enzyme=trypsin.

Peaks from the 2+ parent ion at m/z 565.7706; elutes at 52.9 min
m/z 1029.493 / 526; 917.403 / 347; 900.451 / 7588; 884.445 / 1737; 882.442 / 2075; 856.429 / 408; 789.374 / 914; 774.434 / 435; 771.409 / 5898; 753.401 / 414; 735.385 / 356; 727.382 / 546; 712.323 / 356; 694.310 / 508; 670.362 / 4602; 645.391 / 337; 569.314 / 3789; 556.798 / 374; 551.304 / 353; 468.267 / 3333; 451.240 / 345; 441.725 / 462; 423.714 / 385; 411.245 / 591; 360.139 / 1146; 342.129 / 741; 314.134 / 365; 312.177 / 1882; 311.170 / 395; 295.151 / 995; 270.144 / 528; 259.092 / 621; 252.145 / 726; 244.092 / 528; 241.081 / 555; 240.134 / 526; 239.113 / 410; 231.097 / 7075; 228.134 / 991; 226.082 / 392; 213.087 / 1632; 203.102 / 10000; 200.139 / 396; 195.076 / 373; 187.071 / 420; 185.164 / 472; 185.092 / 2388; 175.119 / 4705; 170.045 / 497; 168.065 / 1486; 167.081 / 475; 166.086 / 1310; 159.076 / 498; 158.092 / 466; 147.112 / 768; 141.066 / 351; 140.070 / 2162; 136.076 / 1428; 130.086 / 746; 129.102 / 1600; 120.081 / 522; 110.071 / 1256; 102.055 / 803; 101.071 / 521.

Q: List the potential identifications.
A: TEETTTGVHR
Probability: 90%

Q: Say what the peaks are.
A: imm E (102.06) | imm H (110.07) | internal TG-H2O (141.07) | y(1)-NH3 (158.09) | internal TG (159.08) | y(1) (175.12) | a(2) (203.10) | b(2)-H2O (213.09) | b(2) (231.10) | internal EE-H2O (241.08) | internal EE (259.09) | y(2)-NH3 (295.15) | y(2) (312.18) | b(3)-H2O (342.13) | b(3) (360.14) | y(3) (411.25) | y(8)-H2O^2+ (441.73) | y(4)-NH3 (451.24) | y(4) (468.27) | y(5)-H2O (551.30) | y(5) (569.31) | y(6) (670.36) | y(7)-H2O (753.40) | y(7) (771.41) | y(8)-H2O (882.44) | y(8) (900.45) | y(9) (1029.49)

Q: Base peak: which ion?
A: The peak at m/z 203.102 belongs to a(2), i.e. the first 2 residues (TE), charge 1+, minus CO.

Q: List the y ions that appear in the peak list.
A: y1, y2, y3, y4, y5, y6, y7, y8 and y9.

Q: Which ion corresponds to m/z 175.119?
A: Ion y(1) is the peak at m/z 175.119: the last residue (R), charge 1+.